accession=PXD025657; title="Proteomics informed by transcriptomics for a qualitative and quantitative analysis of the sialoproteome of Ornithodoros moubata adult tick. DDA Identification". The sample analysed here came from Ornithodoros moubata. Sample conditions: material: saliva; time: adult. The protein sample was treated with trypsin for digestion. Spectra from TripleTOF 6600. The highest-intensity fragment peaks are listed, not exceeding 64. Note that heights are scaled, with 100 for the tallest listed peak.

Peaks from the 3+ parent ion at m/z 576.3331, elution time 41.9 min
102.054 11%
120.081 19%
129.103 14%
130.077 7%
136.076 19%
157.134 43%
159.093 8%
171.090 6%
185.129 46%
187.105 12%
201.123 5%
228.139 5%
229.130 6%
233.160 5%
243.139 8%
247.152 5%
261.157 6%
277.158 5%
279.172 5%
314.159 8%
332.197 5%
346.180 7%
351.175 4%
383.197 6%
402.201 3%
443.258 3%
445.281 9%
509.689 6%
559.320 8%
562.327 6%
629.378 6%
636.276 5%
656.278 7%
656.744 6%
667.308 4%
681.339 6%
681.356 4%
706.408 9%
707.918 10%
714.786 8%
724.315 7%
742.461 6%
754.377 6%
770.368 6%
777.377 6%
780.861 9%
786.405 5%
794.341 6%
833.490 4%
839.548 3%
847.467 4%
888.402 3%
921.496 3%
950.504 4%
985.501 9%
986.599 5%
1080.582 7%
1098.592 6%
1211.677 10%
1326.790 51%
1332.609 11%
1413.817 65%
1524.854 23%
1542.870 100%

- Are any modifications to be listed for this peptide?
  No, there is none to report.

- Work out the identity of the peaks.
  * 102.05 = imm. E
* 120.08 = imm. F
* 129.10 = y1-H2O
* 157.13 = a2
* 185.13 = b2
* 201.12 = y2-NH3
* 332.20 = y4
* 383.20 = b4-H2O
* 445.28 = y5
* 985.50 = b9
* 986.60 = y10
* 1080.58 = b10-H2O
* 1098.59 = b10
* 1326.79 = y13
* 1413.82 = y14
* 1524.85 = y15-H2O
* 1542.87 = y15

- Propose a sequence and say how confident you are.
  ALESPSRPFLAILGGAK, confident, 99%